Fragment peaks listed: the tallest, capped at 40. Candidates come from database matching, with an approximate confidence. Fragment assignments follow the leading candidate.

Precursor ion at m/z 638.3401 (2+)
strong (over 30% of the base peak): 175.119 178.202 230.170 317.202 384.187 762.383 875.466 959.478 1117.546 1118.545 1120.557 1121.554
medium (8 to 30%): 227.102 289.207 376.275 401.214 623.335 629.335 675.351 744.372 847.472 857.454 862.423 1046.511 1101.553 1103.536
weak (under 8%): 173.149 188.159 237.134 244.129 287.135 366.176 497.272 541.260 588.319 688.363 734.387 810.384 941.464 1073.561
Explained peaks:
* 175.119 = y1 +R
* 401.214 = y3 +PE
* 688.363 = y6 +SSL
* 862.423 = y8 +SS
* 959.478 = y9 +P
* 317.202 = b1 +[+229.1629]-S
* 588.319 = b4 +PSS
* 675.351 = b5 +S
* 762.383 = b6 +S
* 875.466 = b7 +L
* 1101.553 = b9 +PE
* 287.135 = y2-17
* 384.187 = y3-17
* 497.272 = y4-17
* 941.464 = y9-18
* 744.372 = b6-18
* 857.454 = b7-18
* 289.207 = a1
* 734.387 = a6
* 847.472 = a7
* 1073.561 = a9
* 629.335 = precursor-18^2
* 227.102 = int(PE)
* 230.170 = cleaved tag
Match: [+229.1629]-SPSSSSLPER (very high)
Modified residues: a TMT 6/10/11-plex tag on the N-terminus; Formula: C50[13C]4H91N14[15N]O20; Precursor error: -1.0 ppm; Intensity explained: 62%; Cleavages seen: 7 of 9; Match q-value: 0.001; Organism: Mus musculus; Precursor neutral mass: 1274.666 Da; Order not fixed by the main ion series: P8-E9

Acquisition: The biological source of the sample is Mus musculus. Recorded for this sample: run type: fraction series; material: liver; genotype: Hlcs floxed; time: 24 h fasted; tmt mix: eGFP-injected control and iCre-injected Hlcs liver knockout; fraction: 7. Cleaved with trypsin. Fragmentation was carried out by HCD, with Orbitrap Fusion Lumos as the instrument.